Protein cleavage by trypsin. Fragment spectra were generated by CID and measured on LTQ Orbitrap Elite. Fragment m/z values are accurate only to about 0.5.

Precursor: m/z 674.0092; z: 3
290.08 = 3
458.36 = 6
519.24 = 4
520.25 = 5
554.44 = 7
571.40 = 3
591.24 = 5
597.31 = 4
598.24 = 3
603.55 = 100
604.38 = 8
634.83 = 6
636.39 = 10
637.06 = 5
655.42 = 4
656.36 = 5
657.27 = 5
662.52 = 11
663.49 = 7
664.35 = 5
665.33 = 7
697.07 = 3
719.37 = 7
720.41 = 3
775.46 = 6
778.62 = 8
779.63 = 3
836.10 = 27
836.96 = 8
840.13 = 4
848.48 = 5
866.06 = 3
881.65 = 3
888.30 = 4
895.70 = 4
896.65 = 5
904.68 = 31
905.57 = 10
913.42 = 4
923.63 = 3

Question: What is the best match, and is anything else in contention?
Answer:
1. IVHDYK(+42.01)DIFKQATEDR	fairly confident, 85%
2. IVHDYKDIFK(+42.01)QATEDR	doubtful, 15%
The site of the modification is ambiguous.

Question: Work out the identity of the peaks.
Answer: 290.08 [y2], 520.25 [y4], 554.44 [y9²⁺], 591.24 [y5], 603.55 [y14³⁺], 636.39 [y15³⁺], 697.07 [y11²⁺], 719.37 [y6], 720.41 [y6 isotope], 778.62 [y12²⁺], 836.10 [y13²⁺], 866.06 [b14²⁺], 904.68 [y14²⁺], 913.42 [b7], 923.63 [b15²⁺]

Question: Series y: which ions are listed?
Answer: y2, y4, y5, y6, y9, y11, y12, y13, y14 and y15.